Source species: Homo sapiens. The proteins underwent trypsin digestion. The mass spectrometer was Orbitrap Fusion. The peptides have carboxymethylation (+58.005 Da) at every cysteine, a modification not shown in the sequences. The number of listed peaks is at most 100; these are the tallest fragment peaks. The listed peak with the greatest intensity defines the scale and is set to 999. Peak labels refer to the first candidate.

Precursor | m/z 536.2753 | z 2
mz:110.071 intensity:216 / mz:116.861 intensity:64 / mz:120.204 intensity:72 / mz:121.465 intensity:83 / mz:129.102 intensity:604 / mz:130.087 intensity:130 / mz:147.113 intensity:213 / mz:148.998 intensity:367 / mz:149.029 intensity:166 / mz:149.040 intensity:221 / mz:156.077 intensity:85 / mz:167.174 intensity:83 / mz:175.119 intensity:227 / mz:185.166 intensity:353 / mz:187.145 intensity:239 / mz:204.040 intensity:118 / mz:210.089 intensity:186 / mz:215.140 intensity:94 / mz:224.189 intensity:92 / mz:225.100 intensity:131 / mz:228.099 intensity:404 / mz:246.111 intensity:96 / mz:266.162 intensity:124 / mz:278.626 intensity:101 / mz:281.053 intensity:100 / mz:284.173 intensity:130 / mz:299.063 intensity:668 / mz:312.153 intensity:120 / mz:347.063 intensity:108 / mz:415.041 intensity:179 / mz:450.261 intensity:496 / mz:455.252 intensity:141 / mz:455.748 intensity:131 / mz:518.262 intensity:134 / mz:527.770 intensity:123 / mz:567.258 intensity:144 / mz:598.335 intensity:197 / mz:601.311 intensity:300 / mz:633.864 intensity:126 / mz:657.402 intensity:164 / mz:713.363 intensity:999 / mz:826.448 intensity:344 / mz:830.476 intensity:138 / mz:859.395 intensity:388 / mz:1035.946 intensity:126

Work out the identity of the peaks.
713.363: y6+, 129.102: y1-H2O+, 228.099: b3-H2O+, 826.448: y7+, 110.071: immonium H, 147.113: y1+, 598.335: y5+, 455.252: y8-H2O++, 130.087: y1-NH3+, 284.173: y2+, 266.162: y2-H2O+, 527.770: precursor-NH3++, 246.111: b3+

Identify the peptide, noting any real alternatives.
{"GSTLDNSLHK": "confident"}